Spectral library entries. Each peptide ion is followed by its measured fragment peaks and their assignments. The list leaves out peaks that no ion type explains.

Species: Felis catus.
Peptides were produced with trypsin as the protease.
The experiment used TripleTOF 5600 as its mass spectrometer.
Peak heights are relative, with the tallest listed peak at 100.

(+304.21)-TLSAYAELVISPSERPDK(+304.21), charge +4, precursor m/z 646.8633
136.075 : 100 <Y immonium>
451.314 : 97 <y1>
519.342 : 21 <b2>
588.360 : 46 <b3-H2O>
606.374 : 42 <b3>
610.322 : 50 <y8++>
659.399 : 41 <b4-H2O>
677.406 : 81 <b4>
716.407 : 48 <y10++>
840.462 : 79 <b5>
911.520 : 46 <b6>
1040.566 : 63 <b7>
1132.618 : 44 <y7>
1219.681 : 29 <y8>
1332.730 : 56 <y9>
ID confidence: very high, 99%